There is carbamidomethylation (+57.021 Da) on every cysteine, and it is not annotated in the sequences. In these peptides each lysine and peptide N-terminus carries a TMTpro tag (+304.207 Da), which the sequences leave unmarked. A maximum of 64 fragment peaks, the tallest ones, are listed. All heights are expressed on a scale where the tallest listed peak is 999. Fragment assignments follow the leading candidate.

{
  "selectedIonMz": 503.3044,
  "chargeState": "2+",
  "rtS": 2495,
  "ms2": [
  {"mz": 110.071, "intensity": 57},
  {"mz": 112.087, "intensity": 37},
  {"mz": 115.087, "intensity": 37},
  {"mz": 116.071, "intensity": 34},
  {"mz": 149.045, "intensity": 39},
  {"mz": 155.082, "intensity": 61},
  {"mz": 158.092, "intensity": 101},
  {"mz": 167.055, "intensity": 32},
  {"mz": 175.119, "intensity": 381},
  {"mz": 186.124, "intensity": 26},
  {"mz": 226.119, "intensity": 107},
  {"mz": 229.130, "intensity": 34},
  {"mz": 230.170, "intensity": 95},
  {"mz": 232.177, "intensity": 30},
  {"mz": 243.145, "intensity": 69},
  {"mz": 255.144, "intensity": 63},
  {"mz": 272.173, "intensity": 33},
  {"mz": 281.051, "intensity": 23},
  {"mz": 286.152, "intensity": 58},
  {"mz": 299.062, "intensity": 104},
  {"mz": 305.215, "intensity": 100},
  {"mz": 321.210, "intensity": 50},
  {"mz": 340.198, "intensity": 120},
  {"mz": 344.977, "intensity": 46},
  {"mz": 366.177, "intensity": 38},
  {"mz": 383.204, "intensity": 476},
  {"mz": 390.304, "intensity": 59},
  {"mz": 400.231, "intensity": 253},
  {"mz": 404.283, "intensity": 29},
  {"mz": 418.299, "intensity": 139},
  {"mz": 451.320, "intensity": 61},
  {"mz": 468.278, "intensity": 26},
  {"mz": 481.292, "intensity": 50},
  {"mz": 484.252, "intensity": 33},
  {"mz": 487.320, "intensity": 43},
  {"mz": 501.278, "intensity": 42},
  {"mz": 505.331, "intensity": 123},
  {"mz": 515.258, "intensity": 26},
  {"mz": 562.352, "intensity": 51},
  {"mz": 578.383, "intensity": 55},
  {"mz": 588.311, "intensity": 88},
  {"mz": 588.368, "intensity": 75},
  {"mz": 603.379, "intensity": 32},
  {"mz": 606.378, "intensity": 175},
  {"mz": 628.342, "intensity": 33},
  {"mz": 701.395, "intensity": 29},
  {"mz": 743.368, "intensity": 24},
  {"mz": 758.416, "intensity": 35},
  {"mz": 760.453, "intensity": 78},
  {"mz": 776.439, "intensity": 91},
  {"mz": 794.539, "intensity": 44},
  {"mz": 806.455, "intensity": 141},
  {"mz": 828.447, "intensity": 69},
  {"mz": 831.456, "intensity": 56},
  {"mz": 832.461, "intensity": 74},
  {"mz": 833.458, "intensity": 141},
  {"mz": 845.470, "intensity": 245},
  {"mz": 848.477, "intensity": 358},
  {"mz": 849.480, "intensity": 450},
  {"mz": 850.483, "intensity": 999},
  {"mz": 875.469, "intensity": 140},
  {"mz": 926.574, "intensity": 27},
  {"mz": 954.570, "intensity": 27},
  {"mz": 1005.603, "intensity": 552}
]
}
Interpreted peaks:
112.087	immonium R-NH3
158.092	y1-NH3
175.119	y1
226.119	PGA internal
229.130	y2-NH3
286.152	y3-NH3
305.215	intact tag
383.204	y4-NH3
390.304	a1
400.231	y4
418.299	b1
484.252	y5-NH3
487.320	b2-H2O
501.278	y5
505.331	b2
578.383	a3
588.311	y6
588.368	b3-H2O
606.378	b3
760.453	b5
1005.603	precursor
Best match: LSTPGAR
Conf.: confident
Formula: C37[13C]7H77N11[15N]2O13
Monoisotopic mass: 1004.5939 Da
Mass error: +0.3 ppm
Species: Mus musculus
Observed mass: 1004.594 Da
Order not fixed by the main ion series: P4-G5

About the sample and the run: The sample analysed here came from Mus musculus. Digested with trypsin. Instrument = Orbitrap Fusion Lumos.